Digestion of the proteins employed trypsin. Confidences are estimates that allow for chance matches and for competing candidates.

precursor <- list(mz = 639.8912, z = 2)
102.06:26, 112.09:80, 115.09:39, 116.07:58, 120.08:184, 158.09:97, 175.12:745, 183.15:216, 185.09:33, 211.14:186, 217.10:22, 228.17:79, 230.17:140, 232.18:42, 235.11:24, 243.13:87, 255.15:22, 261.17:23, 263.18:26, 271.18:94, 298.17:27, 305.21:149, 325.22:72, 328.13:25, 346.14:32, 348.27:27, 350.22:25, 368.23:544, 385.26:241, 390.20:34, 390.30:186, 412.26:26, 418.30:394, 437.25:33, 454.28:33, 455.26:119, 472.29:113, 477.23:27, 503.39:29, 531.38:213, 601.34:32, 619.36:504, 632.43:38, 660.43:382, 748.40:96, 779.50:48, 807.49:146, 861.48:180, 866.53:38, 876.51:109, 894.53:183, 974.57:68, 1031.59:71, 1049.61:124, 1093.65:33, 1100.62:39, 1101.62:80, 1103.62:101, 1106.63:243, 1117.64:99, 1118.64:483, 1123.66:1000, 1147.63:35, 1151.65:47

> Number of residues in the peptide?
Length: 8 residues.

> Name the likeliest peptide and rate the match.
[TMTpro]-LIEFSPLR (prob. 0.99)

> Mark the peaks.
175.12: y1, 385.26: y3, 472.29: y4, 619.36: y5, 748.40: y6, 861.48: y7, 418.30: b1, 531.38: b2, 660.43: b3, 807.49: b4, 894.53: b5, 158.09: y1-NH3, 271.18: y2-NH3, 368.23: y3-NH3, 454.28: y4-H2O, 455.26: y4-NH3, 601.34: y5-H2O, 876.51: b5-H2O, 390.30: a1, 503.39: a2, 632.43: a3, 779.50: a4, 866.53: a5, 183.15: int. PL-CO, 185.09: int. SP, 211.14: int. PL, 217.10: int. FS-H2O, 235.11: int. FS, 243.13: int. IE, 298.17: int. SPL, 390.20: int. IEF, 477.23: int. IEFS, 102.06: imm E, 112.09: imm R-NH3, 120.08: imm F, 305.21: whole tag

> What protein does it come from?
N-acetylgalactosamine kinase (GALK2, Q01415), residues 204 to 211.

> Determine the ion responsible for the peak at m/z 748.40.
m/z 748.40 is identified as y6, representing the last 6 residues (EFSPLR), charge 1+.

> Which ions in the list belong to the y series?
y1, y3, y4, y5, y6 and y7.

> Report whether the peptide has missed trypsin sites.
Count: 0.